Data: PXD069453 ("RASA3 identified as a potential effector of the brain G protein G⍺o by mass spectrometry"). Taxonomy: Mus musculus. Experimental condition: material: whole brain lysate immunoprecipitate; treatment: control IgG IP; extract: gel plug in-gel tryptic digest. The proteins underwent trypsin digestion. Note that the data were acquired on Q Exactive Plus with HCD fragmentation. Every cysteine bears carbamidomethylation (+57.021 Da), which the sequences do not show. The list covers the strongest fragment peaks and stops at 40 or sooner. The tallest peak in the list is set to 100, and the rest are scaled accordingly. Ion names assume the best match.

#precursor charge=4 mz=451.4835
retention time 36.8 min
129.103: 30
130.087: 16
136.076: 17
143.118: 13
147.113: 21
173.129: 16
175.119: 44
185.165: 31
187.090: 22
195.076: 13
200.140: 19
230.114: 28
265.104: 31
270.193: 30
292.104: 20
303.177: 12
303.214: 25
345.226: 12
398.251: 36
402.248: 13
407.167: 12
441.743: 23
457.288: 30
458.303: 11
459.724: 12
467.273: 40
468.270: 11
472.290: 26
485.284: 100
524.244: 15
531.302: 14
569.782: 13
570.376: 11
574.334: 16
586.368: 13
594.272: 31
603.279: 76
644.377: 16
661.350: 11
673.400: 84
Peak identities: y(1) 175.119 | y(7)++ 459.724 | y(8)++ 524.244 | y(10)++ 603.279 | b(2) 270.193 | b(3) 398.251 | b(4) 485.284 | y(10)-H2O++ 594.272 | b(4)-H2O 467.273 | a(4) 457.288
Possible identities:
#1 RLQSIGTENTEENRR - 99%
Share of listed intensity explained: 41% | Cleavages seen: 7 of 14 | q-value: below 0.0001 | Observed mass: 1801.905 Da | Residues whose order the peaks leave open: R1-L2, G6-T7, N9-R14